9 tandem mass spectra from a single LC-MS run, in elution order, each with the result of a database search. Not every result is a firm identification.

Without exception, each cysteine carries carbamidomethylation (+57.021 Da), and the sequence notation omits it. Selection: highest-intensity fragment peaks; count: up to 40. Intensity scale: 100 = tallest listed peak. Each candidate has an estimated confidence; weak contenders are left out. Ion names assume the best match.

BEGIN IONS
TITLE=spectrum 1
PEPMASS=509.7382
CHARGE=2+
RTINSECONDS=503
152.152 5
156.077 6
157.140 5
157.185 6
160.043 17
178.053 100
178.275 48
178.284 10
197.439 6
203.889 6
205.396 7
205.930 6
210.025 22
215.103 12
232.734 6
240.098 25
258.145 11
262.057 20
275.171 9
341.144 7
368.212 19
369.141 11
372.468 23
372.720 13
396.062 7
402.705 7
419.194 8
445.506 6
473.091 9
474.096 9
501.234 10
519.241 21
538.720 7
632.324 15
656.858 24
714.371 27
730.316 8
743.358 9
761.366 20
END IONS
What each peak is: b2-H2O at 240.098 | y4 at 519.241 | y6 at 761.366 | y5 at 632.324 | y2-NH3 at 258.145 | b3-H2O at 369.141 | precursor-NH3++ at 501.234 | y2 at 275.171 | y6-H2O at 743.358
Shortlist:
* EQEIEDQK (confidence 90%)
Error: +0.4 ppm; Precursor neutral mass: 1017.462 Da

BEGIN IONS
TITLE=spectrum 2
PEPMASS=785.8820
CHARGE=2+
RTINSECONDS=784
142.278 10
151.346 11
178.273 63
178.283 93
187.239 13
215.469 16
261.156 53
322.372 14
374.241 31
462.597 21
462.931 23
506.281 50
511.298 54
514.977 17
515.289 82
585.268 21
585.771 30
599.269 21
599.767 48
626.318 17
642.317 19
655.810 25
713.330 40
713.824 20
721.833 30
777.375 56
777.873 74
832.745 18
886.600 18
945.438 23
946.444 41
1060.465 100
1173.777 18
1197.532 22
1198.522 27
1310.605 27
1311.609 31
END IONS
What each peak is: b10 at 1060.465 | precursor-NH3++ isotope at 777.873 | precursor-NH3++ at 777.375 | y4 at 511.298 | y2 at 261.156 | y3 at 374.241 | b12 isotope at 1311.609 | b12 at 1310.605 | b12++ at 655.810 | b9 at 945.438 | b11 at 1197.532 | b11++ at 599.269 | y5 at 626.318
Shortlist:
* RGLNSQSSDDHLNK (confidence 90%)
Error: -0.1 ppm; Precursor neutral mass: 1569.749 Da

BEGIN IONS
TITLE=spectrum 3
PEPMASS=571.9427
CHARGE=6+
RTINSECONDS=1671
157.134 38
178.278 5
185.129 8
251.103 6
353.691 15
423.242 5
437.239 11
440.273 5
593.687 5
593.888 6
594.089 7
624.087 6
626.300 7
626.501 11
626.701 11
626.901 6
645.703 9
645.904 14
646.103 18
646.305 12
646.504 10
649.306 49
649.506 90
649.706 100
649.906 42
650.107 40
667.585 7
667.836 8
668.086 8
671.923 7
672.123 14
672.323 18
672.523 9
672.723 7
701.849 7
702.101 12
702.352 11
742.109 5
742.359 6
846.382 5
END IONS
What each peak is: a2 at 157.134 | y5++ at 353.691 | b2 at 185.129 | y3-NH3 at 423.242 | y3 at 440.273
Shortlist:
* ALDYCHSMGIMHRDVKPHNVMIDHEHRK (confidence 60%)
Precursor neutral mass: 3425.613 Da

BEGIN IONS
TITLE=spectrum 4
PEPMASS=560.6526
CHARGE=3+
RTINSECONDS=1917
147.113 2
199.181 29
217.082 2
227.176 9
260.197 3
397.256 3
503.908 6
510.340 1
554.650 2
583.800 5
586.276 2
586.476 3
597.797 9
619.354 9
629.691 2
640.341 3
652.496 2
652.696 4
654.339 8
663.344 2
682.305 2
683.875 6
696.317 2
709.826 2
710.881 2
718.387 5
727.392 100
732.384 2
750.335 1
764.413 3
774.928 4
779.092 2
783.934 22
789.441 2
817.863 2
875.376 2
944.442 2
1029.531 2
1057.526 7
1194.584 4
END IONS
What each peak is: y12++ at 727.392 | a2 at 199.181 | y13++ at 783.934 | y10++ at 619.354 | b2 at 227.176 | y11++ at 683.875 | y12-H2O++ at 718.387 | y13-H2O++ at 774.928 | y2 at 260.197 | y3 at 397.256 | precursor-H2O+++ at 554.650 | y1 at 147.113 | b12++ at 710.881 | int(SE) at 217.082 | y4 at 510.340
Shortlist:
* LLSESNERLQLHLK (confidence 99%)
Error: -0.4 ppm; Precursor neutral mass: 1678.936 Da

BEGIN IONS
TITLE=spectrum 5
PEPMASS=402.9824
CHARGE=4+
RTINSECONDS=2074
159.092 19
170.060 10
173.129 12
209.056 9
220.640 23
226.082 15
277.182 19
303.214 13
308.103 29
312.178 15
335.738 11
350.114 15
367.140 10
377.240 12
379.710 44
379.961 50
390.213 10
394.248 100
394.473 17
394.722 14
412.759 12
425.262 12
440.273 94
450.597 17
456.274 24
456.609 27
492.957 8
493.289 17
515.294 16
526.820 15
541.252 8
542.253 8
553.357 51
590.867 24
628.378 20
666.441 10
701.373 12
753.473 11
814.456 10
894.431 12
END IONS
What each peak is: y10+++ at 394.248 | y3 at 440.273 | y4 at 553.357 | y11+++ isotope at 456.609 | y10++ at 590.867 | y11+++ at 456.274 | y3++ at 220.640 | y4++ at 277.182 | W immonium at 159.092 | b2-NH3 at 226.082 | y2 at 303.214 | y6++ at 377.240 | y7++ at 412.759 | y6 at 753.473 | y5 at 666.441
Shortlist:
* NQWSRIASLLHRK (confidence 99%)
Error: -0.2 ppm; Precursor neutral mass: 1607.900 Da

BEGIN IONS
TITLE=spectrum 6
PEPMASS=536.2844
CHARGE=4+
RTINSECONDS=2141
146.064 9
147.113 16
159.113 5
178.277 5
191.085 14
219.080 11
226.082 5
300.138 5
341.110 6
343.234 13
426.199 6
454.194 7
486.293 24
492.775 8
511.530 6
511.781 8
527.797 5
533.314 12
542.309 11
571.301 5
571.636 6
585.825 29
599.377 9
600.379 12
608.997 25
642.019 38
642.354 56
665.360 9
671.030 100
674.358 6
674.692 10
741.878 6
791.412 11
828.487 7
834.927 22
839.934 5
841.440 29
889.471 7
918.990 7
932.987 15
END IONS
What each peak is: y18+++ at 671.030 | y17+++ isotope at 642.354 | y17+++ at 642.019 | y8 at 841.440 | y16+++ at 608.997 | y1 at 147.113 | a2 at 191.085 | y3 at 343.234 | b2 at 219.080 | y15+++ isotope at 571.636 | y15+++ at 571.301 | b3-H2O at 300.138
Shortlist:
* MSVLNMVVRRDPGNTEPVK (confidence 90%)
Error: -0.0 ppm; Organism: Homo sapiens; Precursor neutral mass: 2141.108 Da

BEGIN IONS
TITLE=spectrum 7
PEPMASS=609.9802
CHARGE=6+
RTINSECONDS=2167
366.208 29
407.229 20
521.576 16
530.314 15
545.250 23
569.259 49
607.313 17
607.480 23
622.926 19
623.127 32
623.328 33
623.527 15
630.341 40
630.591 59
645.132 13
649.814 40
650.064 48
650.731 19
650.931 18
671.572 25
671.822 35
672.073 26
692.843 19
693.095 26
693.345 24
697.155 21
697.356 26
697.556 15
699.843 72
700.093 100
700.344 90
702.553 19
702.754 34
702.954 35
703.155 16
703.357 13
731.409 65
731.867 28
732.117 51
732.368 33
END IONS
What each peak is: y6 at 731.409 | b9++ at 569.259 | y6++ at 366.208 | b4 at 545.250 | y3 at 407.229 | b13+++ at 521.576 | y9++ at 530.314
Shortlist:
* RMQEFRSSDGRPDSGGTLRIYADSLKPNIPYK (confidence 60%)
Precursor neutral mass: 3653.838 Da

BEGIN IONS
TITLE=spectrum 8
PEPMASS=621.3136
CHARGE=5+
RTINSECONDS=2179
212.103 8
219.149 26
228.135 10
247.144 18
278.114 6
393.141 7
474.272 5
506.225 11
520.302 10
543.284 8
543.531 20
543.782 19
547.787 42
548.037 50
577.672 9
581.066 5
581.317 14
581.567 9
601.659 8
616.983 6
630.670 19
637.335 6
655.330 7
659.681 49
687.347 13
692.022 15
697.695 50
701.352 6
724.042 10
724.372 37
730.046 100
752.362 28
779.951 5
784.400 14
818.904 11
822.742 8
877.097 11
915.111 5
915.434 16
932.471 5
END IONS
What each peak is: y19+++ at 730.046 | y18+++ at 697.695 | y17+++ at 659.681 | b6 at 752.362 | a2 at 219.149 | y16+++ at 630.670 | b2 at 247.144 | y20+++ at 784.400 | int(INYD) at 506.225 | y22+++ at 877.097 | int(IN) at 228.135 | y13+++ at 520.302 | y15+++ at 601.659 | int(PN) at 212.103 | y21+++ at 822.742 | int(NYD) at 393.141 | int(NY) at 278.114 | b5 at 637.335 | b4 at 474.272 | y13++ at 779.951 | y23+++ at 915.111
Shortlist:
* FVINYDYPNSSEDYIHRIGRTARSTK (confidence 90%)
Error: -0.1 ppm; Precursor neutral mass: 3101.532 Da

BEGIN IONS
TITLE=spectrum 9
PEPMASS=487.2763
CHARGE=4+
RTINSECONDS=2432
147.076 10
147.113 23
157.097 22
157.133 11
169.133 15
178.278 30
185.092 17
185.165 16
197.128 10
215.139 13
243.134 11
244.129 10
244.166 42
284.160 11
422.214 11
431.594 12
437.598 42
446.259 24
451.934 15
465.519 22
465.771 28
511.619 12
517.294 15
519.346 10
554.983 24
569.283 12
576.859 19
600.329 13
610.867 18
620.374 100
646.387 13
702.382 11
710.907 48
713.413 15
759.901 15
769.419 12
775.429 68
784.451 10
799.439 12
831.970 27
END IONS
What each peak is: y13++ at 775.429 | y12++ at 710.907 | y16++++ isotope at 465.771 | y14++ at 831.970 | y14+++ at 554.983 | y1 at 147.113 | y16++++ at 465.519 | a2 at 157.097 | y10++ at 610.867 | b2 at 185.092 | y11++ at 646.387 | b3 at 284.160
Shortlist:
* SPVLEEAPFSRRFGLLK (confidence 90%)
Error: -1.3 ppm; Organism: Homo sapiens; Precursor neutral mass: 1945.076 Da

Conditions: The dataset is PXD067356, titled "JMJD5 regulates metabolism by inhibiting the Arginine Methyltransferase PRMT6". The study covers Homo sapiens and Mus musculus. Enzymatic digestion was performed using trypsin. Tandem mass spectra were obtained on Orbitrap Fusion Lumos by means of HCD fragmentation.